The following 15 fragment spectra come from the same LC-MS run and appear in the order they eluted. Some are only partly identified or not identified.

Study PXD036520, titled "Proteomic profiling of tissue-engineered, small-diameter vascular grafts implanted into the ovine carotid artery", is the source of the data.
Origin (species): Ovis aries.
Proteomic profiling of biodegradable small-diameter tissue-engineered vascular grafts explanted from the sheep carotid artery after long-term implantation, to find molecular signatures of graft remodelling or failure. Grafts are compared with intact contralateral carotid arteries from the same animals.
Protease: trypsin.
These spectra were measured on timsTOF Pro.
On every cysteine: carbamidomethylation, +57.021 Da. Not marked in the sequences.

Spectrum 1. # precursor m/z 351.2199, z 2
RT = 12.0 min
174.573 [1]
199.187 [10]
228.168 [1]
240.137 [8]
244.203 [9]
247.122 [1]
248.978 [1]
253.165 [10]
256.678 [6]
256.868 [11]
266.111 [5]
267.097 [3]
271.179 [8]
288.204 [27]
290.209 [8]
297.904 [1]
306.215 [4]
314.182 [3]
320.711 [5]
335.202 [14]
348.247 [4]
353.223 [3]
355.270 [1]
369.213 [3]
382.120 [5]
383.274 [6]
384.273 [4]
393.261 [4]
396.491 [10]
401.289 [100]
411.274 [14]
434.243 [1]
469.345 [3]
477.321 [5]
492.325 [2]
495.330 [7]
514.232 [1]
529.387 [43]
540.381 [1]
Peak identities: -
Assignment: no reliable match
Measured neutral mass: 700.425 Da

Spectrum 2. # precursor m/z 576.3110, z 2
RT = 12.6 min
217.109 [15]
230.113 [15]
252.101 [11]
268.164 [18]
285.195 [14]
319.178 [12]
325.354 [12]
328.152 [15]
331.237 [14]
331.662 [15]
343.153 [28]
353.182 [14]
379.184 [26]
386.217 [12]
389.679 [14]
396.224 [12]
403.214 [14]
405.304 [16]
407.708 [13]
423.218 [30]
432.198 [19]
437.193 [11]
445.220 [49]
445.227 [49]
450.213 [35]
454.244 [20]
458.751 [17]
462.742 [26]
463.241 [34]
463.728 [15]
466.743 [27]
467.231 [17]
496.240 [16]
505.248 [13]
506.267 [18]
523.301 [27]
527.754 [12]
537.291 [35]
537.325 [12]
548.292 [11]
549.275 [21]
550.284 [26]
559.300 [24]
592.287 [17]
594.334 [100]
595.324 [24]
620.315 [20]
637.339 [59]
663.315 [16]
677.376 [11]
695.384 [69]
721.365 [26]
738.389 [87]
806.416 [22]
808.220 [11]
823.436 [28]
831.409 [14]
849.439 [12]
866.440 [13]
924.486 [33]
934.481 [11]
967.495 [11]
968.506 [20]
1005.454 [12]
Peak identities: -
Assignment: unknown
Measured neutral mass: 1150.607 Da

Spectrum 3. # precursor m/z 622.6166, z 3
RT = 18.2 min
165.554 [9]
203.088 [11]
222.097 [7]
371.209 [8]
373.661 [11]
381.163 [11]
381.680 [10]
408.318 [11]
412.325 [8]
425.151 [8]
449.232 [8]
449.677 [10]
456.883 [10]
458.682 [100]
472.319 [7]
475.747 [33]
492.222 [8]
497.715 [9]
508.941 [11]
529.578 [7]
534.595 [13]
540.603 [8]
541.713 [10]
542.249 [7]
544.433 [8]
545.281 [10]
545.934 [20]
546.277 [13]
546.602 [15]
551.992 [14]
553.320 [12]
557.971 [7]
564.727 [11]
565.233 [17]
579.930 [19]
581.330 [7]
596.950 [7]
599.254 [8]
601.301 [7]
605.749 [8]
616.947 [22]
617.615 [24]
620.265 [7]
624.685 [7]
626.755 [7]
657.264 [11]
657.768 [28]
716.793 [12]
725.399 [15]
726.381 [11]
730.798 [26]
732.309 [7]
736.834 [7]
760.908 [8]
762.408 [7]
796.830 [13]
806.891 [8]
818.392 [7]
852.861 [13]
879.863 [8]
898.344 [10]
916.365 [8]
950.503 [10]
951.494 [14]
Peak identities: -
Assignment: none found
Measured neutral mass: 1864.828 Da

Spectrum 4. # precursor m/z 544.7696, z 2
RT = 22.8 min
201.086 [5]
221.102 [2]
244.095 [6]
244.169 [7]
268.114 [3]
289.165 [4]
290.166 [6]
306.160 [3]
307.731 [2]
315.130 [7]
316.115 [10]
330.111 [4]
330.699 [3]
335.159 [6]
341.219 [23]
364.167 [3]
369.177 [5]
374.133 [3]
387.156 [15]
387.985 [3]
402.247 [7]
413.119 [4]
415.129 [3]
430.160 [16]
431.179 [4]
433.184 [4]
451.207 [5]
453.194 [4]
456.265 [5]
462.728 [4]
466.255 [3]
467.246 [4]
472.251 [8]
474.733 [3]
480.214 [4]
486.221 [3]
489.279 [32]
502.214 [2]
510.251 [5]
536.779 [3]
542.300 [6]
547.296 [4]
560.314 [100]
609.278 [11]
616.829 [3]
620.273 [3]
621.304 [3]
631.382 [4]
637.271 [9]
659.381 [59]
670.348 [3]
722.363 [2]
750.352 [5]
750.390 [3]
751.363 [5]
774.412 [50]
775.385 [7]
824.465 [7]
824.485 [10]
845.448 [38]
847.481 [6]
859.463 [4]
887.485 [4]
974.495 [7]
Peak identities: -
Assignment: none found
Measured neutral mass: 1087.525 Da

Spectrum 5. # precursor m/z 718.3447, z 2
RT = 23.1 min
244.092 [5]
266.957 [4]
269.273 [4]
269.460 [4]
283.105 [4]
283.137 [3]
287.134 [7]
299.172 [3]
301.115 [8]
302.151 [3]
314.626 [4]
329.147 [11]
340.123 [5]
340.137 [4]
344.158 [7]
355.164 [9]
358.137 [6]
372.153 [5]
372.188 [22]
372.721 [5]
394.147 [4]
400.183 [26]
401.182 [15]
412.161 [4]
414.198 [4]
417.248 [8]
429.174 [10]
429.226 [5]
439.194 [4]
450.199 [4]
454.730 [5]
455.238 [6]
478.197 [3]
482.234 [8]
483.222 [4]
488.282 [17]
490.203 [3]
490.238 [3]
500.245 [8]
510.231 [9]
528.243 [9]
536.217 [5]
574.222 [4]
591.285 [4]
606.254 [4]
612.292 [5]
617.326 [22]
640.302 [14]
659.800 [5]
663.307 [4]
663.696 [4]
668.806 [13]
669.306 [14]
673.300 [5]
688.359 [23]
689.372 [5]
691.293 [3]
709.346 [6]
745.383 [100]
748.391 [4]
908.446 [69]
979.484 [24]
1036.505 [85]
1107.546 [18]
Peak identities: -
Assignment: none found
Measured neutral mass: 1434.675 Da

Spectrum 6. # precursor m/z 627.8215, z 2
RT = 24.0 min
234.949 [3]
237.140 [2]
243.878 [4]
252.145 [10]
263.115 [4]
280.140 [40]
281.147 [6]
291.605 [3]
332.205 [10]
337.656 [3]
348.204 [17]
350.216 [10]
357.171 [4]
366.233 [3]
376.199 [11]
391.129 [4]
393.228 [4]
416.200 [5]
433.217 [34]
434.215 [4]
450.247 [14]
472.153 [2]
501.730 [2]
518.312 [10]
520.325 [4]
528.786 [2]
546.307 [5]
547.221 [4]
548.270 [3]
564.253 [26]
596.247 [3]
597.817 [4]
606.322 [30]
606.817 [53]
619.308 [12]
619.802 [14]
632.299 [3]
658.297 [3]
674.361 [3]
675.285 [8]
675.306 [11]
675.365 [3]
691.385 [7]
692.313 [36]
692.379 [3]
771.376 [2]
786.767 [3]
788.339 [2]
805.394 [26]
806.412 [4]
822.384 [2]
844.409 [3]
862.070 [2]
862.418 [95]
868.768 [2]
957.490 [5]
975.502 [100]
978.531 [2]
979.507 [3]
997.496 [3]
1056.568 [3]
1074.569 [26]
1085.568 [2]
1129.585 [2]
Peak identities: -
Assignment: no confident match
Measured neutral mass: 1253.628 Da

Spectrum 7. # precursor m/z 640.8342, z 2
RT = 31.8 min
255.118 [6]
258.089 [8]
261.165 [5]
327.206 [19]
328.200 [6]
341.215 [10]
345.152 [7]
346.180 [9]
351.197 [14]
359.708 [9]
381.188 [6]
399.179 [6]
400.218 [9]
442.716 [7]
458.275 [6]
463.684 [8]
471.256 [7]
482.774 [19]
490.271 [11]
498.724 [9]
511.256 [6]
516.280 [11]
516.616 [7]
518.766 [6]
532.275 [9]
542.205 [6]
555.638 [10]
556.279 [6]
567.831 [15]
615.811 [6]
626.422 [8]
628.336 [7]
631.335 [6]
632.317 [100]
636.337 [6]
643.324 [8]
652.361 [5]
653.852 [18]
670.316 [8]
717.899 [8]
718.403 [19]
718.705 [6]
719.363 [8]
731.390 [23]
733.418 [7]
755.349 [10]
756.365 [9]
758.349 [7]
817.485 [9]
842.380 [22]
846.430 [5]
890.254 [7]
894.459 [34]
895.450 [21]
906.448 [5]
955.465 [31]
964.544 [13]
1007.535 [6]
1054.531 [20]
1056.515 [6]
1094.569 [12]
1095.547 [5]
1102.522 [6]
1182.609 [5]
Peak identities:
632.32 y5
731.39 y6
894.46 y7
1007.54 y8
1094.57 y9
906.45 b8
532.28 b5-H2O
631.34 b6-H2O
Assignment: VSSLYVPCLSR
P(correct): 95%
Error: -4.4 ppm
Matched intensity: 27%
Bond coverage: 6 of 10
Organism: Ovis aries
Measured neutral mass: 1279.654 Da

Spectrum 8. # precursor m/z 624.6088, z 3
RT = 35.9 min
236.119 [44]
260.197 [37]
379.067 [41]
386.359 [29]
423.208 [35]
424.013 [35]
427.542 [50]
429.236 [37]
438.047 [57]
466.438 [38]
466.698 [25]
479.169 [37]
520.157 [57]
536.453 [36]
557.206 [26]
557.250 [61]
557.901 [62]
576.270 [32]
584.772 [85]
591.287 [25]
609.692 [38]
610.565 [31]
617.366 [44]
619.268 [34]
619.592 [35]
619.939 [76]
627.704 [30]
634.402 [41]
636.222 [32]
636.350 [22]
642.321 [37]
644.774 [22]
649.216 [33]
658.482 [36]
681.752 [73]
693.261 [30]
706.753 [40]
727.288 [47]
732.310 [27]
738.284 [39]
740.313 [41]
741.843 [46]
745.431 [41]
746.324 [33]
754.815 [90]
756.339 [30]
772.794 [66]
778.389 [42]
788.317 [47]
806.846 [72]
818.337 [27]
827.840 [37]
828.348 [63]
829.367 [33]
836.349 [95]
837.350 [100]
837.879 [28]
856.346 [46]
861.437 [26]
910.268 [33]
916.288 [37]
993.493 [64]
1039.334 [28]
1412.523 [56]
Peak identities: -
Assignment: unknown
Measured neutral mass: 1870.805 Da

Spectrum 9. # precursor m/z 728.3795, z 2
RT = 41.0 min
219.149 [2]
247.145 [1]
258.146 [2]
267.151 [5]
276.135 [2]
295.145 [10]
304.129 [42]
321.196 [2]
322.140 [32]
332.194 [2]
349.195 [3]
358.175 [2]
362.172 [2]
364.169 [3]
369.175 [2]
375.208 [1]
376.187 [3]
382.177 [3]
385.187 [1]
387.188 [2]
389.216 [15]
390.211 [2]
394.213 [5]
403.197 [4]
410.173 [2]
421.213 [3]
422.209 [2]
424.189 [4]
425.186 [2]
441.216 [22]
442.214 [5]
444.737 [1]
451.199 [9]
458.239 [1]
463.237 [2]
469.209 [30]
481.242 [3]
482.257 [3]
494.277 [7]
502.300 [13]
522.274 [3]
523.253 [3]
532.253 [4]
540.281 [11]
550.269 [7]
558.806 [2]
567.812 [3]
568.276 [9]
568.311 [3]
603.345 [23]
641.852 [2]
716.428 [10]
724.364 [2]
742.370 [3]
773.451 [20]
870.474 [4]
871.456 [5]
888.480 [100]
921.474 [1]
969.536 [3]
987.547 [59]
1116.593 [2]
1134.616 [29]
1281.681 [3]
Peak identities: -
Assignment: none found
Measured neutral mass: 1454.744 Da

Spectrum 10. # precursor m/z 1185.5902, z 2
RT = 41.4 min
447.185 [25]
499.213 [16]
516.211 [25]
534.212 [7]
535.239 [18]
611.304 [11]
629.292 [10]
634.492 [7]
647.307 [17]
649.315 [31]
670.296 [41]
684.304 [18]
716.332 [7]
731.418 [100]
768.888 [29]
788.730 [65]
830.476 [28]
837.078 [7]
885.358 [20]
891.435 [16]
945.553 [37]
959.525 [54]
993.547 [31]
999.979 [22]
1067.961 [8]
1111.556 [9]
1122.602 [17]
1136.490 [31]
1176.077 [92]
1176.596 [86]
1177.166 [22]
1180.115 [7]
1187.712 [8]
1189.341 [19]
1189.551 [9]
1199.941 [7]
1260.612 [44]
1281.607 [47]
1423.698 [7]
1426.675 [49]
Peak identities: -
Assignment: unassigned
Measured neutral mass: 2369.166 Da

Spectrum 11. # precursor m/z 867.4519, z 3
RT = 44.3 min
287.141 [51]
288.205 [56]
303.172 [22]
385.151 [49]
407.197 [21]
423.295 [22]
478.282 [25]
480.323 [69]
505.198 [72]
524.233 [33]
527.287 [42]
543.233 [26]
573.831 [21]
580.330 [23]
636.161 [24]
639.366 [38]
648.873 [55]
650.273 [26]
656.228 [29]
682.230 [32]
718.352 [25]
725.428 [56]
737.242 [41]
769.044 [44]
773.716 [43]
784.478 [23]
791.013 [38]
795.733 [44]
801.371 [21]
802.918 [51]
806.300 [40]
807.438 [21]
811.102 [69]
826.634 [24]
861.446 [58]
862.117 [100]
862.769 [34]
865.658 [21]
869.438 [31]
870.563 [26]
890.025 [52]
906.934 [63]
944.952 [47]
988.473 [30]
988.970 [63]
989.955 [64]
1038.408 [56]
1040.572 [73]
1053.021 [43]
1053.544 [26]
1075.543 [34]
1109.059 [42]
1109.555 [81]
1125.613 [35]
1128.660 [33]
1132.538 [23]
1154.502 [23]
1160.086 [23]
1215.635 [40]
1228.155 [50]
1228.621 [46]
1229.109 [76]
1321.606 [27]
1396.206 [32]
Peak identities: -
Assignment: unknown
Measured neutral mass: 2599.334 Da

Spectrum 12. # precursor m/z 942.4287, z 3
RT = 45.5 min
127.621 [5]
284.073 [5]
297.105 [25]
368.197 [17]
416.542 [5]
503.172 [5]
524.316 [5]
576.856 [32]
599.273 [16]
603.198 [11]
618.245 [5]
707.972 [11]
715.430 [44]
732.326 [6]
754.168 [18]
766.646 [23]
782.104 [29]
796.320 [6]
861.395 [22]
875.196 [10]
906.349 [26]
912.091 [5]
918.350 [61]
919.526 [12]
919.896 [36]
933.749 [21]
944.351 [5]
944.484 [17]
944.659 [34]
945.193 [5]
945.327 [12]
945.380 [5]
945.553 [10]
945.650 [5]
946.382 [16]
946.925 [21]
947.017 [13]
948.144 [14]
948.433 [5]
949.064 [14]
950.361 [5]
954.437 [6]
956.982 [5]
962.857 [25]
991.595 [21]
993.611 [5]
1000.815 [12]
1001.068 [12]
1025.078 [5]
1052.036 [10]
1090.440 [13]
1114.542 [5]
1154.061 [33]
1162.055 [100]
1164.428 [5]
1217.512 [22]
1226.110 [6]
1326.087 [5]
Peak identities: -
Assignment: not identified
Measured neutral mass: 2824.264 Da

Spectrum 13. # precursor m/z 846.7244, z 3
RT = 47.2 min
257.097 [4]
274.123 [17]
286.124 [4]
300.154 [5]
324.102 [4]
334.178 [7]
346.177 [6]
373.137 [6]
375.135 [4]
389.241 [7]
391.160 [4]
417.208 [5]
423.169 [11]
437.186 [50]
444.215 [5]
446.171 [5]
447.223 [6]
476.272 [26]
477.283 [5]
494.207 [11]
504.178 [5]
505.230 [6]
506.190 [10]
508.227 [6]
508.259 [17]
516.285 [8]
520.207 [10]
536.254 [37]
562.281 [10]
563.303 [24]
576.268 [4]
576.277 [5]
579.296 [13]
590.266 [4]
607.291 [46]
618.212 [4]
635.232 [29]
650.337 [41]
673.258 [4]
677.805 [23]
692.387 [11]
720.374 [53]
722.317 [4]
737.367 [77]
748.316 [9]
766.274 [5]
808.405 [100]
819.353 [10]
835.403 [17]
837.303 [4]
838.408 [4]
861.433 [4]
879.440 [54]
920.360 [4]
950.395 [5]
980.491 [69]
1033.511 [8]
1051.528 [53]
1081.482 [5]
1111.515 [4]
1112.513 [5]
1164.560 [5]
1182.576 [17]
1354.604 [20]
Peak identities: -
Assignment: no peptide assigned
Measured neutral mass: 2537.151 Da

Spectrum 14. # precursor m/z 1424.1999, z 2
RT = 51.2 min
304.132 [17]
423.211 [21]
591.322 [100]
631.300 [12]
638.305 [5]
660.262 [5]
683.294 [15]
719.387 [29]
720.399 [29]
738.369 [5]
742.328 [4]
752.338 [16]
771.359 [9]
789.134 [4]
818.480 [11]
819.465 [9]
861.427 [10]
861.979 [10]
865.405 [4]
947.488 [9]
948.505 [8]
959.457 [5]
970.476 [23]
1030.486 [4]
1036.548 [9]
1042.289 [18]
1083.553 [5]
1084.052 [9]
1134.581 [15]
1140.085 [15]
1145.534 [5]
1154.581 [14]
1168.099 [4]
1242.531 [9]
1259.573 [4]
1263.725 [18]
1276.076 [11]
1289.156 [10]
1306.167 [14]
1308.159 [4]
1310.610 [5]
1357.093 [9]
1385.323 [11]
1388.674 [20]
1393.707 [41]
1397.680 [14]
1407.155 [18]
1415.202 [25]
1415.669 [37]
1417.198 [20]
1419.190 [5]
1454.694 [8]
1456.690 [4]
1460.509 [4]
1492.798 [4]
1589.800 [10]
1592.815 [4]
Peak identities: -
Assignment: no peptide assigned
Measured neutral mass: 2846.385 Da

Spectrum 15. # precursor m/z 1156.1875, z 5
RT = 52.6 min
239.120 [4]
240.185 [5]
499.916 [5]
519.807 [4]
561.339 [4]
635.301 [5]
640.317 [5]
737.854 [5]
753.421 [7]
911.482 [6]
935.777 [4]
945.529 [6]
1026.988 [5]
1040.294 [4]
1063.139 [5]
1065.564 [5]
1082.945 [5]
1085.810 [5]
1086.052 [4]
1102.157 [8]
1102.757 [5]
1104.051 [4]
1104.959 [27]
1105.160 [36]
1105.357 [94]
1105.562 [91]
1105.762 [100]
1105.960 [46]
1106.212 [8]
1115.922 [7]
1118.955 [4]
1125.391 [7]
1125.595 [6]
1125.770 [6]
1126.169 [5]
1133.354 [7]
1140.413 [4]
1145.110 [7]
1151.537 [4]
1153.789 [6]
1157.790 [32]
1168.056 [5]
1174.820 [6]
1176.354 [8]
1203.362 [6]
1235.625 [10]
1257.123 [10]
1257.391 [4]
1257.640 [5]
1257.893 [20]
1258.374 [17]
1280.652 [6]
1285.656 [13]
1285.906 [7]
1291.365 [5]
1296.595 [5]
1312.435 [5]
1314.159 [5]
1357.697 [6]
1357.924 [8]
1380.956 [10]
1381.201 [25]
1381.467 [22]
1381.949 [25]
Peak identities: -
Assignment: no reliable match
Measured neutral mass: 5775.901 Da